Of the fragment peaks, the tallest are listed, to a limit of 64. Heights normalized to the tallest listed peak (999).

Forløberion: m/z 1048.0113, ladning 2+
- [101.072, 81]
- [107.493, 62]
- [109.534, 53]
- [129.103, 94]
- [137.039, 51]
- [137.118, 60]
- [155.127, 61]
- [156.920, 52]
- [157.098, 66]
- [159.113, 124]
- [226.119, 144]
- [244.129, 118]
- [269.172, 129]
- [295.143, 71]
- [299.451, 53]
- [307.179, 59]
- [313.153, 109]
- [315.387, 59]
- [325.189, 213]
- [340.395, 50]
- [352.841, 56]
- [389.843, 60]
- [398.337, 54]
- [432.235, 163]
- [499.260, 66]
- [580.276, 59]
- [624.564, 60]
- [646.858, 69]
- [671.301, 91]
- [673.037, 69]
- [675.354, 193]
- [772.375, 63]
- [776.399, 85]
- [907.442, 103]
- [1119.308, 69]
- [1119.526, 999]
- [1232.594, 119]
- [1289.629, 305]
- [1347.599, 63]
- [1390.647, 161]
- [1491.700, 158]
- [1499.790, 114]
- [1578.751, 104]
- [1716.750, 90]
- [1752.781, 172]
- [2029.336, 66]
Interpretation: GVSVSSSTTGLPDMTGSVYNK(+8.01)
Assignment confidence: very high, 99%
Lower-ranked matches: none close
Calculated monoisotopic mass: 2094.0030 Da
Precursor mass error: +2.4 ppm
Share of listed intensity explained: 60%
Backbone bonds with an ion: 13 of 20
Precursor neutral mass: 2094.008 Da
Order not shown by the fragments: G1-V2, V4-S6, P12-D13, G16-V18
Ions assigned: 155.127 (y1+); 269.172 (y2+); 432.235 (y3+); 675.354 (y6+); 776.399 (y7+); 907.442 (y8+); 1119.526 (y10+); 1232.594 (y11+); 1289.629 (y12+); 1491.700 (y14+); 1578.751 (y15+); 157.098 (b2+); 244.129 (b3+); 137.118 (y1-H2O+); 226.119 (b3-H2O+); 325.189 (b4-H2O+); 499.260 (b6-H2O+); 129.103 (a2+)

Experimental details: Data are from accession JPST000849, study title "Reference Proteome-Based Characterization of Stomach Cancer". The sample was obtained from Homo sapiens. Proteins were proteolysed with trypsin. These are HCD spectra acquired on Q Exactive.